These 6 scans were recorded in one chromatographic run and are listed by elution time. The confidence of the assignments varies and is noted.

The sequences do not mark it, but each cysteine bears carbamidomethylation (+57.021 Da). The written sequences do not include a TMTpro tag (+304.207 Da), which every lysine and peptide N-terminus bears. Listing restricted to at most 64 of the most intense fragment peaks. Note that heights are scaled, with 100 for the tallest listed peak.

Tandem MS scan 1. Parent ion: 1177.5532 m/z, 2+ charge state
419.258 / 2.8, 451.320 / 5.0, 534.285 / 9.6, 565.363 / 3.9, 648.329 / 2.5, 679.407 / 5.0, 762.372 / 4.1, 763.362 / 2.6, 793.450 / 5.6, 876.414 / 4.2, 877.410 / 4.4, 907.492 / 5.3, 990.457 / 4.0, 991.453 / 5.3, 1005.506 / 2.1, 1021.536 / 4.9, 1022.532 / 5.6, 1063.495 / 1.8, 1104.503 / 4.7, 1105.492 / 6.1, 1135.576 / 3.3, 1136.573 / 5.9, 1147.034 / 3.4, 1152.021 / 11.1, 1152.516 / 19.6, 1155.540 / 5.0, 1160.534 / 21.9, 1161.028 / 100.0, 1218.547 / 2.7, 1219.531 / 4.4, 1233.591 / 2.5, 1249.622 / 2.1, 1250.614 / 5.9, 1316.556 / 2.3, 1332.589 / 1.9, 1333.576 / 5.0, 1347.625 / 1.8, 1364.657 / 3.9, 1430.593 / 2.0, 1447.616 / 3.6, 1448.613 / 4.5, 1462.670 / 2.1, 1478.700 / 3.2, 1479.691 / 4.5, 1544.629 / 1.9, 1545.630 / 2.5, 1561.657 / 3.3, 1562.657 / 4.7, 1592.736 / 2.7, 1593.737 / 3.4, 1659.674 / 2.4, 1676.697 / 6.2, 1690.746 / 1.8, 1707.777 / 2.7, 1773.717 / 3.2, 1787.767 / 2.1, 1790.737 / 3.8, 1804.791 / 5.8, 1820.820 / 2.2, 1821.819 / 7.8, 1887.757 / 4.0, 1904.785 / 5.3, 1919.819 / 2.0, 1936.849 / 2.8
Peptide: INDMEEITNDT(+79.97)ENK
Assignment confidence: very weak
Lower-ranked matches: none close
Neutral mass: 2353.092 Da
What each peak is:
419.258 / 2.8 = ?, 451.320 / 5.0 = y1+, 534.285 / 9.6 = ?, 565.363 / 3.9 = y2+, 648.329 / 2.5 = ?, 679.407 / 5.0 = ?, 762.372 / 4.1 = ?, 763.362 / 2.6 = ?, 793.450 / 5.6 = ?, 876.414 / 4.2 = ?, 877.410 / 4.4 = ?, 907.492 / 5.3 = ?, 990.457 / 4.0 = y5+, 991.453 / 5.3 = ?, 1005.506 / 2.1 = ?, 1021.536 / 4.9 = ?, 1022.532 / 5.6 = ?, 1063.495 / 1.8 = ?, 1104.503 / 4.7 = y6+, 1105.492 / 6.1 = ?, 1135.576 / 3.3 = ?, 1136.573 / 5.9 = ?, 1147.034 / 3.4 = ?, 1152.021 / 11.1 = ?, 1152.516 / 19.6 = ?, 1155.540 / 5.0 = ?, 1160.534 / 21.9 = ?, 1161.028 / 100.0 = ?, 1218.547 / 2.7 = ?, 1219.531 / 4.4 = ?, 1233.591 / 2.5 = b8-NH3+, 1249.622 / 2.1 = ?, 1250.614 / 5.9 = b8+, 1316.556 / 2.3 = ?, 1332.589 / 1.9 = ?, 1333.576 / 5.0 = ?, 1347.625 / 1.8 = b9-NH3+, 1364.657 / 3.9 = b9+, 1430.593 / 2.0 = ?, 1447.616 / 3.6 = ?, 1448.613 / 4.5 = ?, 1462.670 / 2.1 = b10-NH3+, 1478.700 / 3.2 = ?, 1479.691 / 4.5 = b10+, 1544.629 / 1.9 = ?, 1545.630 / 2.5 = ?, 1561.657 / 3.3 = ?, 1562.657 / 4.7 = ?, 1592.736 / 2.7 = ?, 1593.737 / 3.4 = ?, 1659.674 / 2.4 = ?, 1676.697 / 6.2 = ?, 1690.746 / 1.8 = y11-NH3+, 1707.777 / 2.7 = y11+, 1773.717 / 3.2 = ?, 1787.767 / 2.1 = ?, 1790.737 / 3.8 = ?, 1804.791 / 5.8 = y12-H2O+, 1820.820 / 2.2 = ?, 1821.819 / 7.8 = ?, 1887.757 / 4.0 = ?, 1904.785 / 5.3 = ?, 1919.819 / 2.0 = y13-NH3+, 1936.849 / 2.8 = y13+

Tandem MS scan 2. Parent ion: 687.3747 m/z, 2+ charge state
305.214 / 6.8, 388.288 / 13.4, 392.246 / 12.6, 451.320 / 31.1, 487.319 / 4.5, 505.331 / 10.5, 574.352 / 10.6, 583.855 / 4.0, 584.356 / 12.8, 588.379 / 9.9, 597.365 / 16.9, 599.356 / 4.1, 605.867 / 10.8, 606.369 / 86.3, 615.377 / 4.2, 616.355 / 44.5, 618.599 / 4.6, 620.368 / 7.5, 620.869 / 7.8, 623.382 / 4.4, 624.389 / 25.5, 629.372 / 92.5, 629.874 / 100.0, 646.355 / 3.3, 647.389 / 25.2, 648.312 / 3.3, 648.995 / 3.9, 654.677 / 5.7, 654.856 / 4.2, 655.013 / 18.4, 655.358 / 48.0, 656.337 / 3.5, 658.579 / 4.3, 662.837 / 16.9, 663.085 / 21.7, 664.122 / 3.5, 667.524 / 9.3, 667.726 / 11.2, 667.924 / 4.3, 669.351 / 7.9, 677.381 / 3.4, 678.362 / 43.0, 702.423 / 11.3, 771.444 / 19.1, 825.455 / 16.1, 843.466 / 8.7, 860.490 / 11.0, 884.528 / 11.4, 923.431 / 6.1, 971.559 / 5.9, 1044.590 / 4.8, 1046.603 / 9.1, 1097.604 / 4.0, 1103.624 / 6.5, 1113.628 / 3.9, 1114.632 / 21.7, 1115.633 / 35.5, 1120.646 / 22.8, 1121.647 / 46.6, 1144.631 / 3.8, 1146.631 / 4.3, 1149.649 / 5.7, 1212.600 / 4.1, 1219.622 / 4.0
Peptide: unidentified
Neutral mass: 1372.735 Da

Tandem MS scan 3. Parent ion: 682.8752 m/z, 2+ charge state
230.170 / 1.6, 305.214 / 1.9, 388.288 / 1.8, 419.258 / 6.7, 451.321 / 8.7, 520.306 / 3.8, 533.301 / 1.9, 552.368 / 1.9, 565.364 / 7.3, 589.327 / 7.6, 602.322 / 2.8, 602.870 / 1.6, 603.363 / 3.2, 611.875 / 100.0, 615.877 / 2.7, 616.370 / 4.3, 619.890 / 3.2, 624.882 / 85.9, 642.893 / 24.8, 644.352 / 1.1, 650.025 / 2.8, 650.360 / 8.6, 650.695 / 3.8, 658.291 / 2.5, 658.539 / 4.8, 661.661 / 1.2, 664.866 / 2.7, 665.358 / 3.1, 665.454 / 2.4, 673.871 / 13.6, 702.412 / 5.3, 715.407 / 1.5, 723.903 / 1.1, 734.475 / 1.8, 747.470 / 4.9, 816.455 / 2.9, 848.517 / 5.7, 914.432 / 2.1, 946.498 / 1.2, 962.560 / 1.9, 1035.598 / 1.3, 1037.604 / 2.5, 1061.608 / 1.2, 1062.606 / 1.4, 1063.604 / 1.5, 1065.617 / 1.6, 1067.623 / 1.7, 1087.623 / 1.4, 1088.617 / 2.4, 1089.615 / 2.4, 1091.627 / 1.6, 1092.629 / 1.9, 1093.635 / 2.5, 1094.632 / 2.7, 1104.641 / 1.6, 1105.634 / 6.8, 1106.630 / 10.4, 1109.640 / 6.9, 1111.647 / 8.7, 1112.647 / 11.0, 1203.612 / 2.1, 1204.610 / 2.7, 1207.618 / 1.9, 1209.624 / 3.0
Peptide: unknown
Neutral mass: 1363.736 Da

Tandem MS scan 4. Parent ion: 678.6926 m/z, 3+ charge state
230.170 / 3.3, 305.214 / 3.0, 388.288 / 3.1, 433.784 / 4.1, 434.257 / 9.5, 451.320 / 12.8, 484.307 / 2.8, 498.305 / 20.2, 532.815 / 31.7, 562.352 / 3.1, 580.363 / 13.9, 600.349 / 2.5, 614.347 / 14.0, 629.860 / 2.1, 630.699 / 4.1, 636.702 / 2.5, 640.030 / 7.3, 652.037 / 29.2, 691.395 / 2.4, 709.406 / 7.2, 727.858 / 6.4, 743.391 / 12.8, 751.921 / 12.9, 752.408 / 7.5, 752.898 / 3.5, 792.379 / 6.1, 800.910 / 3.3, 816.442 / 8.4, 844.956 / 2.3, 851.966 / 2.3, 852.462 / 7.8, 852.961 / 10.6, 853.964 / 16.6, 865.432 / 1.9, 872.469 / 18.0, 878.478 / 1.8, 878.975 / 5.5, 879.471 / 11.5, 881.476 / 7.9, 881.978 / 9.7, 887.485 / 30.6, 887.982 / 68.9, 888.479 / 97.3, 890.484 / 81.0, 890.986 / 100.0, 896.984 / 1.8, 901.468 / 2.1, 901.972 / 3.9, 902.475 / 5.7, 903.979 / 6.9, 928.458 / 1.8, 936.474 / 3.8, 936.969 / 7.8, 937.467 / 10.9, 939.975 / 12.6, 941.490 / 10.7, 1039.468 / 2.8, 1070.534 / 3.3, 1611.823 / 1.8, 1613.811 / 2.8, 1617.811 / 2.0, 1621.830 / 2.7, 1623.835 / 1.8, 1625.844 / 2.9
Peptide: EKES(+79.97)YEEK
Assignment confidence: very strong
Lower-ranked matches: none close
Error: +1.0 ppm
Backbone bonds with an ion: 7 of 7
Neutral mass: 2033.056 Da
What each peak is:
230.170 / 3.3 = ?, 305.214 / 3.0 = tag ion, 388.288 / 3.1 = ?, 433.784 / 4.1 = b2++, 434.257 / 9.5 = b1+, 451.320 / 12.8 = y1+, 484.307 / 2.8 = ?, 498.305 / 20.2 = b3++, 532.815 / 31.7 = b4-H3PO4++, 562.352 / 3.1 = y2-H2O+, 580.363 / 13.9 = y2+, 600.349 / 2.5 = ?, 614.347 / 14.0 = b5-H3PO4++, 629.860 / 2.1 = ?, 630.699 / 4.1 = ?, 636.702 / 2.5 = ?, 640.030 / 7.3 = ?, 652.037 / 29.2 = ?, 691.395 / 2.4 = y3-H2O+, 709.406 / 7.2 = y3+, 727.858 / 6.4 = b6++, 743.391 / 12.8 = b7-H3PO4++, 751.921 / 12.9 = y7-H3PO4++, 752.408 / 7.5 = ?, 752.898 / 3.5 = ?, 792.379 / 6.1 = b7++, 800.910 / 3.3 = y7++, 816.442 / 8.4 = ?, 844.956 / 2.3 = ?, 851.966 / 2.3 = ?, 852.462 / 7.8 = ?, 852.961 / 10.6 = ?, 853.964 / 16.6 = ?, 865.432 / 1.9 = ?, 872.469 / 18.0 = y4+, 878.478 / 1.8 = ?, 878.975 / 5.5 = ?, 879.471 / 11.5 = ?, 881.476 / 7.9 = ?, 881.978 / 9.7 = ?, 887.485 / 30.6 = ?, 887.982 / 68.9 = ?, 888.479 / 97.3 = ?, 890.484 / 81.0 = ?, 890.986 / 100.0 = ?, 896.984 / 1.8 = ?, 901.468 / 2.1 = ?, 901.972 / 3.9 = ?, 902.475 / 5.7 = ?, 903.979 / 6.9 = ?, 928.458 / 1.8 = ?, 936.474 / 3.8 = ?, 936.969 / 7.8 = ?, 937.467 / 10.9 = ?, 939.975 / 12.6 = ?, 941.490 / 10.7 = y5-H3PO4+, 1039.468 / 2.8 = y5+, 1070.534 / 3.3 = y6-H3PO4+, 1611.823 / 1.8 = ?, 1613.811 / 2.8 = ?, 1617.811 / 2.0 = ?, 1621.830 / 2.7 = ?, 1623.835 / 1.8 = ?, 1625.844 / 2.9 = ?

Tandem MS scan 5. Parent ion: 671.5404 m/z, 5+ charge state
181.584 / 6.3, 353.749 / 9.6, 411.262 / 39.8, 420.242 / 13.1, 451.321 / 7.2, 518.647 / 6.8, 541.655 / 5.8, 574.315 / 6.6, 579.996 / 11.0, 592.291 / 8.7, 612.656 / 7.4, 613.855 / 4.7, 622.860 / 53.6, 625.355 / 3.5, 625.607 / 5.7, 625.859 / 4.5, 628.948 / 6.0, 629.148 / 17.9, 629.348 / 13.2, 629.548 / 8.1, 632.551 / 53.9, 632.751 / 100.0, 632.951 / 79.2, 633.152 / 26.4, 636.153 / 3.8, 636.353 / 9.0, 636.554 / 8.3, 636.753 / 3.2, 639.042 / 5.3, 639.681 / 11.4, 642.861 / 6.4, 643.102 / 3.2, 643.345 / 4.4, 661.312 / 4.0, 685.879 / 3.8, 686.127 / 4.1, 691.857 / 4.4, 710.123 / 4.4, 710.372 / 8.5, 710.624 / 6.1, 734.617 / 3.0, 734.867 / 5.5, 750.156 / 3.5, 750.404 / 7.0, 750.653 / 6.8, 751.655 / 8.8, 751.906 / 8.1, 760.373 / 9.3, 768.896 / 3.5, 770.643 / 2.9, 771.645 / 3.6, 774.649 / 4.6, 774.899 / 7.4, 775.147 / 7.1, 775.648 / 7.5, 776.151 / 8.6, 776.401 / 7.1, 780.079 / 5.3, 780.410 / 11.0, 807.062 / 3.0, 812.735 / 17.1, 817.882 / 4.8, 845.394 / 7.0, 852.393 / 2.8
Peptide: unknown
Neutral mass: 3352.666 Da

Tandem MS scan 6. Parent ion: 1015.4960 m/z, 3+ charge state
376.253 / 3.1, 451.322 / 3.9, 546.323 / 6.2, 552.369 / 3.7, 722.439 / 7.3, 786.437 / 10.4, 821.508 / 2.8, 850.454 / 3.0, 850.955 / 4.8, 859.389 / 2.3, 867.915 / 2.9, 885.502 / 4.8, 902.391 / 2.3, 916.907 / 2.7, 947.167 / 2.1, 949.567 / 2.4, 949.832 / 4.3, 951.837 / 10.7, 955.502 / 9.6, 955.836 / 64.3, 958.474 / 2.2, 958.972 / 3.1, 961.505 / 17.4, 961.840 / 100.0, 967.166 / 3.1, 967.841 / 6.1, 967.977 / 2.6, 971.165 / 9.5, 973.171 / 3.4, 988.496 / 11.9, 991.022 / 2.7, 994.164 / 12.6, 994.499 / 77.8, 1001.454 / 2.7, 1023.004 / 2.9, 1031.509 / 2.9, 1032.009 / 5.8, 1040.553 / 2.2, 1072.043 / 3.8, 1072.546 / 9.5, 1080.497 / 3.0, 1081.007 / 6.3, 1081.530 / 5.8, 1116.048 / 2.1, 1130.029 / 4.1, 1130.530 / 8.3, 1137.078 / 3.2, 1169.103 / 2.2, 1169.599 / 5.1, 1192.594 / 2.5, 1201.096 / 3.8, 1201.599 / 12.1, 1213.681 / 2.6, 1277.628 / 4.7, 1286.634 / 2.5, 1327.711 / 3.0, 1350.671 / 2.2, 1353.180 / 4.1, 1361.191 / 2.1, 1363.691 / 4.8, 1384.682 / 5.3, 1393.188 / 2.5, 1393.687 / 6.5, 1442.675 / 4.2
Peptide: AST(+79.97)EEVSQERSENSIQVSM(+15.99)TK
Assignment confidence: weak
Lower-ranked matches: AS(+79.97)TEEVSQERSENSIQVSM(+15.99)TK (weak)
Same sequence; the site is what is uncertain.
Neutral mass: 3043.466 Da
What each peak is, assuming the first:
376.253 / 3.1 = b1+, 451.322 / 3.9 = y1+, 546.323 / 6.2 = b3-H3PO4+, 552.369 / 3.7 = y2+, 722.439 / 7.3 = y4-CH4SO+, 786.437 / 10.4 = y4+, 821.508 / 2.8 = y5-CH4SO+, 850.454 / 3.0 = y12++, 850.955 / 4.8 = y12++ isotope, 859.389 / 2.3 = b12++, 867.915 / 2.9 = ?, 885.502 / 4.8 = y5+, 902.391 / 2.3 = b5+, 916.907 / 2.7 = ?, 947.167 / 2.1 = ?, 949.567 / 2.4 = y6-CH4SO+, 949.832 / 4.3 = ?, 951.837 / 10.7 = ?, 955.502 / 9.6 = ?, 955.836 / 64.3 = ?, 958.474 / 2.2 = ?, 958.972 / 3.1 = ?, 961.505 / 17.4 = ?, 961.840 / 100.0 = ?, 967.166 / 3.1 = ?, 967.841 / 6.1 = ?, 967.977 / 2.6 = ?, 971.165 / 9.5 = ?, 973.171 / 3.4 = ?, 988.496 / 11.9 = ?, 991.022 / 2.7 = ?, 994.164 / 12.6 = precursor-CH4SO+++, 994.499 / 77.8 = ?, 1001.454 / 2.7 = b6+, 1023.004 / 2.9 = ?, 1031.509 / 2.9 = b16-H3PO4++, 1032.009 / 5.8 = b16-H3PO4++ isotope, 1040.553 / 2.2 = ?, 1072.043 / 3.8 = ?, 1072.546 / 9.5 = ?, 1080.497 / 3.0 = b16++, 1081.007 / 6.3 = b16++ isotope, 1081.530 / 5.8 = ?, 1116.048 / 2.1 = ?, 1130.029 / 4.1 = b17++, 1130.530 / 8.3 = b17++ isotope, 1137.078 / 3.2 = ?, 1169.103 / 2.2 = y18-CH4SO++, 1169.599 / 5.1 = y18-CH4SO++ isotope, 1192.594 / 2.5 = y18-NH3++, 1201.096 / 3.8 = y18++, 1201.599 / 12.1 = ?, 1213.681 / 2.6 = y8+, 1277.628 / 4.7 = ?, 1286.634 / 2.5 = ?, 1327.711 / 3.0 = ?, 1350.671 / 2.2 = ?, 1353.180 / 4.1 = ?, 1361.191 / 2.1 = ?, 1363.691 / 4.8 = ?, 1384.682 / 5.3 = ?, 1393.188 / 2.5 = ?, 1393.687 / 6.5 = ?, 1442.675 / 4.2 = ?

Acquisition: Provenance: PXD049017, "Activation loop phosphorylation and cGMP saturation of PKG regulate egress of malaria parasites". The sample comes from Plasmodium falciparum 3D7. Recorded for this sample: strain: 3D7; material: schizonts; treatment: compound 2 for 2 h then washout for 15 min; extract: phosphopeptides (SMOAC TiO2 and Fe-NTA), high pH reversed-phase fraction; tmt mix: PKG-GFP control, pkg T695A and pkg T695E lines (rapamycin treated), 3 biological x 2 technical replicates; fraction: 4. The sample was digested using trypsin. These are CID spectra acquired on Orbitrap Eclipse.